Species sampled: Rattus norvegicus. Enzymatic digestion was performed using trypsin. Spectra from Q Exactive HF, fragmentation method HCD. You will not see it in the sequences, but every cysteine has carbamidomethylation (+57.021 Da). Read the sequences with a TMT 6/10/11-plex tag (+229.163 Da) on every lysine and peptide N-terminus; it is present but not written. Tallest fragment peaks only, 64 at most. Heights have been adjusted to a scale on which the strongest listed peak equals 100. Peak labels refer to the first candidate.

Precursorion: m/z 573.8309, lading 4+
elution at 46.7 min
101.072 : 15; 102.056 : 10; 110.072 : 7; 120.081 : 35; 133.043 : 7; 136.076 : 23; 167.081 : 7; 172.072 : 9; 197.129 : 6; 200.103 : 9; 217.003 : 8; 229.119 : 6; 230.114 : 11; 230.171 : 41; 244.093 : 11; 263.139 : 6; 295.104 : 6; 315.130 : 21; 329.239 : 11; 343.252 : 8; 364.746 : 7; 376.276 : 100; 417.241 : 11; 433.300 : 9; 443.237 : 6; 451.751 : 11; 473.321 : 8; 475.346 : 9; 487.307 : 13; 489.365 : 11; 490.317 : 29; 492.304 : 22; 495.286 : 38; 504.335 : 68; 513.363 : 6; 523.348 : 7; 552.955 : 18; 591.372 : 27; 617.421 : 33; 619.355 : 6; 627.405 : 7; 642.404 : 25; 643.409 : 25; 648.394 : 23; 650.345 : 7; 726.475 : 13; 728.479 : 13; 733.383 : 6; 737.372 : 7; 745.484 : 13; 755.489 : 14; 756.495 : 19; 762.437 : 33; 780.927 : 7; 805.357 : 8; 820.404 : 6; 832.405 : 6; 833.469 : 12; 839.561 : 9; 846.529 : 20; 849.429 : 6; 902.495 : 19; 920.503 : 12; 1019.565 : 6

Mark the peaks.
101.072 is imm Q; 136.076 is imm Y; 172.072 is int GN; 200.103 is int AQ; 229.119 is int DI; 230.114 is int TQ; 230.171 is whole tag; 244.093 is int QD; 263.139 is int YV; 315.130 is int AQD; 329.239 is b1; 376.276 is y1; 487.307 is y2-NH3; 492.304 is b2; 504.335 is y2; 591.372 is b3; 617.421 is y3; 648.394 is b4; 745.484 is y4; 762.437 is b5; 833.469 is b6; 846.529 is y5; 902.495 is b7-H2O; 920.503 is b7; 1019.565 is b8

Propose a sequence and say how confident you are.
VYVGNASVAQDITQLQK (near certain)

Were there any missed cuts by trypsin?
No, none.